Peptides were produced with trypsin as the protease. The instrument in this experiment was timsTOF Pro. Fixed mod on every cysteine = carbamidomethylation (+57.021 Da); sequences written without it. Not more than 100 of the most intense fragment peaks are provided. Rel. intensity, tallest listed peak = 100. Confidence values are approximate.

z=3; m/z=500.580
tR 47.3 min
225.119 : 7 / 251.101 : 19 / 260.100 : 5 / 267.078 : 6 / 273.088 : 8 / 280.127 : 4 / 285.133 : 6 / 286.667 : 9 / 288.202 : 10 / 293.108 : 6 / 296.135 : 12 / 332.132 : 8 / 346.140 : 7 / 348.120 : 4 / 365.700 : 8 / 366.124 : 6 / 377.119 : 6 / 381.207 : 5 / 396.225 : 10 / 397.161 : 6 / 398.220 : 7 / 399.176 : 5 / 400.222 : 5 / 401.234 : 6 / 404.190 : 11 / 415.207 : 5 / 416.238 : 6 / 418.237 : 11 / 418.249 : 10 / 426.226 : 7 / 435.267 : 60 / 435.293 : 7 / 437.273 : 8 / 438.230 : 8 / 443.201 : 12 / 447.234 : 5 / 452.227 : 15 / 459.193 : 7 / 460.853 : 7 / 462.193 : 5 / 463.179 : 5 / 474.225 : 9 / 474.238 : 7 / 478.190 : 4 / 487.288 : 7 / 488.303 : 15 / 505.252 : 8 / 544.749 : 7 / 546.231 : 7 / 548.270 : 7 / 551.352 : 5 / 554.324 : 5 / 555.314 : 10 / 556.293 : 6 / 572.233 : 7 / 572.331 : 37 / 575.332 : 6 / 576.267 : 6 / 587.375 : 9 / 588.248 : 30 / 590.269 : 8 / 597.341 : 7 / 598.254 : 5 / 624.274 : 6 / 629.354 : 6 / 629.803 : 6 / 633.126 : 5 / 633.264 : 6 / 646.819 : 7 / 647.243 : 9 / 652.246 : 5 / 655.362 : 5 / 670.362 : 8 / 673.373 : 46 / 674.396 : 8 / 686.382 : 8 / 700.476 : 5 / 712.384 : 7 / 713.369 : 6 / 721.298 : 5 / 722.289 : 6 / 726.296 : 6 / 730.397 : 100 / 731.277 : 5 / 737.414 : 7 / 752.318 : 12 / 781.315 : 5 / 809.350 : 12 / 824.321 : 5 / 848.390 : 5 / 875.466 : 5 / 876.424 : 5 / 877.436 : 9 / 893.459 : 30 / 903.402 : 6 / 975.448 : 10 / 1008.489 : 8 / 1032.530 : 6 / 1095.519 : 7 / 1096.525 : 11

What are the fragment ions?
mz,ion
288.20,y2
435.27,y3
572.33,y4
286.67,y4++
673.37,y5
730.40,y6
365.70,y6++
893.46,y7
447.23,y7++
1008.49,y8
1095.52,y9
548.27,y9++
629.80,y10++
418.25,y3-NH3
655.36,y5-H2O
712.38,y6-H2O
713.37,y6-NH3
876.42,y7-NH3
438.23,y7-H2O++
225.12,b2-NH3
474.24,b4-H2O
752.32,b6-H2O
809.35,b7-H2O
598.25,b10-NH3++
251.10,internal-YS
285.13,internal-HF
296.14,internal-GTH
398.22,internal-HFI
443.20,internal-GTHF

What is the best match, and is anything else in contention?
QLYSDYGTHFIR (very high, 99%)

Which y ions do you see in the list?
y2, y3, y4, y5, y6, y7, y8, y9 and y10.